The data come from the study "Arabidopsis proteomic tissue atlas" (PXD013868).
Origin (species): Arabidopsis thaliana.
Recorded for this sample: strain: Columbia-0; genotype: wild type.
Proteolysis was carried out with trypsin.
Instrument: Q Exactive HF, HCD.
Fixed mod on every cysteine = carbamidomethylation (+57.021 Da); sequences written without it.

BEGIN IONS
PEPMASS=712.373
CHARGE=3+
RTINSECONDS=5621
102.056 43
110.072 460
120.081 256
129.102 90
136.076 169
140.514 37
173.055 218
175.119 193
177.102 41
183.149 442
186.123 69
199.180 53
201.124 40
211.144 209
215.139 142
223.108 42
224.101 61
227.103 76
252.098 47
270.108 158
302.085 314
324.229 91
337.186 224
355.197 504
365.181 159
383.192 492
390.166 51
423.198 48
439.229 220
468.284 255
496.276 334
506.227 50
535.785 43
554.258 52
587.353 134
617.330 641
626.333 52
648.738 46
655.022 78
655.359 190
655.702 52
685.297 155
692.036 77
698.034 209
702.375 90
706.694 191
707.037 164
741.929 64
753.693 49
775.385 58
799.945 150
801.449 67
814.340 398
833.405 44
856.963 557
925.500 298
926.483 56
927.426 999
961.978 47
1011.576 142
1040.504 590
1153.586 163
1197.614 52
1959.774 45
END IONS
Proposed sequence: (+43.01)-EIHDDTTRLPIVDVIAER
Certainty: likely, 80%
Peak annotations: 175.119 y1, 587.353 y5, 702.375 y6, 801.449 y7, 1011.576 y9, 741.929 y13++, 856.963 y15++, 925.500 y16++, 617.330 y16+++, 655.022 y17+++, 173.055 b1, 423.198 b3, 506.227 b8++, 554.258 b9-NH3++, 706.694 prec-NH3+++, 324.229 int LPI, 102.056 immonium E, 110.072 immonium H